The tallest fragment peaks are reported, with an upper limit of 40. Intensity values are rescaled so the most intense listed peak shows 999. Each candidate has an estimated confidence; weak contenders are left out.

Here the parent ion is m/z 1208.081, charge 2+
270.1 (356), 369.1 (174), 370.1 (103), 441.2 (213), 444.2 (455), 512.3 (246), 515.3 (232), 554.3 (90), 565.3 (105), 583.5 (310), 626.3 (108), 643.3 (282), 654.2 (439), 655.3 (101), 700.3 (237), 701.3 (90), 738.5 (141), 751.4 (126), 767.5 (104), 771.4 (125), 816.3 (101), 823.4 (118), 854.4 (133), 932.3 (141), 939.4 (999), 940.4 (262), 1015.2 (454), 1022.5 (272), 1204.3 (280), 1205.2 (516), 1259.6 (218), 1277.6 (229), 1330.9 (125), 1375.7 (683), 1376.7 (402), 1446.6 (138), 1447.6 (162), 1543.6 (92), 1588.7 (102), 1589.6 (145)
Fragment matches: 270.1 = b3-H2O; 369.1 = b4-H2O; 444.2 = y4; 515.3 = y5; 626.3 = y7-NH3; 643.3 = y7; 700.3 = y8; 701.3 = y8 M+1; 771.4 = y9; 939.4 = y11; 940.4 = y11 M+1; 1015.2 = y24(2+); 1022.5 = y12-H3PO4 or b13-H2O; 1277.6 = y15-H3PO4 or b16-H2O; 1375.7 = y15; 1376.7 = y15 M+1; 1446.6 = y16; 1588.7 = y18
Suggested sequence: LSSVPSGGAAAAAPAST(ph)PAAGGAAPAEK - leaning; else LSSVPSGGAAAAAPAS(ph)TPAAGGAAPAEK - doubtful
The site of the modification is ambiguous.
Organism: Xenopus laevis
Observed mass: 2414.147 Da

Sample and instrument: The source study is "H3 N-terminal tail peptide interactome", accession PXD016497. The sample material stems from Xenopus laevis. The study asks why the histone variant H3.3, and in particular its serine 31, is required for Xenopus gastrulation. Biotinylated H3.3 N-terminal tail peptides (wild type, S31A, phospho-mimic S31D) were used as baits in pull-downs from interphase or mitotic Xenopus egg extracts to identify proteins attracted or repelled by the S31 change. The sample: material: egg extract; extract: biotinylated H3.3 N-terminal tail peptide pull-down, streptavidin beads. Proteolysis: trypsin. Setup: Orbitrap Fusion, HCD. Fragment masses are of low resolution, good to about 0.5 m/z.